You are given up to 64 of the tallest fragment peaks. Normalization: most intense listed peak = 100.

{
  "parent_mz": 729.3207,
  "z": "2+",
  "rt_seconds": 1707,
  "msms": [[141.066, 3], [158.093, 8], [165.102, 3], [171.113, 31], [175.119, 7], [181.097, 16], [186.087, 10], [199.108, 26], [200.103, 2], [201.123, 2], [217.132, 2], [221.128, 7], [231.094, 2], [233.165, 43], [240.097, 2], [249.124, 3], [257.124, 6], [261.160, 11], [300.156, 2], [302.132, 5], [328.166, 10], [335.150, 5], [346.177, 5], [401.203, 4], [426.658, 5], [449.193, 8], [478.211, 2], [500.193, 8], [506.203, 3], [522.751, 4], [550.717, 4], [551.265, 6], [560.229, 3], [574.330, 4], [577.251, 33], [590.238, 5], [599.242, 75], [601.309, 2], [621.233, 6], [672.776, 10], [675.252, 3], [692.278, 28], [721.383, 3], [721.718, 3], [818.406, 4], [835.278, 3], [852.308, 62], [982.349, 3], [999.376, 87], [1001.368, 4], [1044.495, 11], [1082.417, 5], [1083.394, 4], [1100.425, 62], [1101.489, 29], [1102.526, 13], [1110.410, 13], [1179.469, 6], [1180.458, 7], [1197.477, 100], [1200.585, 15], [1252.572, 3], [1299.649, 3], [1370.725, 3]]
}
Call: IFPTFC[+57.0215]DQNC[+57.0215]R (99%)
Modifications: carbamidomethylation on C6 and carbamidomethylation on C10
Molecular formula: C62H92N18O19S2
Calculated mass: 1456.6228 Da
Error: +2.8 ppm
Backbone bonds with an ion: 10 of 10
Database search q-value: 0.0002
Measured neutral mass: 1456.627 Da
Order not shown by the fragments: none
Explained peaks: 175.119 [y1]; 335.150 [y2]; 449.193 [y3]; 577.251 [y4]; 692.278 [y5]; 852.308 [y6]; 426.658 [y6++]; 999.376 [y7]; 500.193 [y7++]; 1100.425 [y8]; 550.717 [y8++]; 1197.477 [y9]; 599.242 [y9++]; 672.776 [y10++]; 261.160 [b2]; 158.093 [y1-NH3]; 560.229 [y4-NH3]; 675.252 [y5-NH3]; 835.278 [y6-NH3]; 982.349 [y7-NH3]; 1082.417 [y8-H2O]; 1083.394 [y8-NH3]; 1179.469 [y9-H2O]; 1180.458 [y9-NH3]; 590.238 [y9-H2O++]; 233.165 [a2]; 171.113 [int PT-CO]; 181.097 [int PT-H2O]; 199.108 [int PT]; 221.128 [int TF-CO]; 249.124 [int TF]; 328.166 [int FPT-H2O]; 346.177 [int FPT]; 506.203 [int PTFC[+57.0215]]; 621.233 [int PTFC[+57.0215]D]

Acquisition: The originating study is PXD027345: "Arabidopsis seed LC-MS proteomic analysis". The sample was obtained from Arabidopsis thaliana. The study follows total protein levels in Arabidopsis seeds at five physiological stages of germination: dry seed and 6, 26, 48 and 72 hours after imbibition, each in three biological replicates. The proteome was compared with total and polysome-associated mRNA from the same extracts to test whether changes in polysome association precede changes in protein abundance. Freeze-dried seeds extracted in Tris/sucrose/KCl/MgCl2 buffer with cycloheximide and chloramphenicol; chloroform/methanol precipitation; tryptic digest; Oasis HLB SPE cleanup; nanoAcquity 2-D UPLC coupled to Q Exactive HF. Experimental condition: strain: Columbia-0; material: germinating seeds; genotype: wild type; extract: total protein, chloroform/methanol precipitation, tryptic digest. Proteins were proteolysed with trypsin. Spectra were acquired by HCD fragmentation; the instrument was Q Exactive HF.